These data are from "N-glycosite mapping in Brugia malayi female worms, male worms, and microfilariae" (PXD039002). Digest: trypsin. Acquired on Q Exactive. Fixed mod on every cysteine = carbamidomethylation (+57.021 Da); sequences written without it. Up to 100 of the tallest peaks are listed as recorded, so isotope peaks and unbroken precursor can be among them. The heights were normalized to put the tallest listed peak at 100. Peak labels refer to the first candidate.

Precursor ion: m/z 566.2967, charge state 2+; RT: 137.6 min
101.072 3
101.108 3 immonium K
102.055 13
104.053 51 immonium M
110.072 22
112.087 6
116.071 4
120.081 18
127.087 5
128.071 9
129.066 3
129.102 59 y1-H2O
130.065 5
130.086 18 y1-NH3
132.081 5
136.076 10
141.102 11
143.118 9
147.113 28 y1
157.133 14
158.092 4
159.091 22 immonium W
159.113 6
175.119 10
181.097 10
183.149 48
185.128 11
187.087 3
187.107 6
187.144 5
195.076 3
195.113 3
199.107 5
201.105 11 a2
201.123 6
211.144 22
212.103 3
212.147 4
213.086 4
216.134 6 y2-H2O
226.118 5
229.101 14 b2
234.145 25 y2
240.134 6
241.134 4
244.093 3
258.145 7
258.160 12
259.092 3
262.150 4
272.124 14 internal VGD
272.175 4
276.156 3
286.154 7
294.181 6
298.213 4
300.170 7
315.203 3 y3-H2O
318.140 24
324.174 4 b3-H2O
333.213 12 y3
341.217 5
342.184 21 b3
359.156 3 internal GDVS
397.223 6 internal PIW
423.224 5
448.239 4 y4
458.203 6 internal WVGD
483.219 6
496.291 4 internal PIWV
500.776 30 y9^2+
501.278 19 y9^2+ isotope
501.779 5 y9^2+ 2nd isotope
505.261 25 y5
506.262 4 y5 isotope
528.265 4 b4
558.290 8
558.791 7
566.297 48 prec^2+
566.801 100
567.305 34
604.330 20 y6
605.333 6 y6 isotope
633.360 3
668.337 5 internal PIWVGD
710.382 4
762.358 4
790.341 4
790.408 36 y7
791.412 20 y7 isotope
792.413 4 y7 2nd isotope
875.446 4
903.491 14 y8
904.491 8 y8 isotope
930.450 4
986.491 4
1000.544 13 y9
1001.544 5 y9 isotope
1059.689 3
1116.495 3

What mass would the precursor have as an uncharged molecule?
Applying (m/z − 1.00728) × 2 yields 1130.579 Da.

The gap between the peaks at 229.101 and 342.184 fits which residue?
With a residue mass of 113.084, leucine or isoleucine (L/I) matches the gap of 113.083.

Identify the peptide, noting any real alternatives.
MPIWVGDVSK (99%)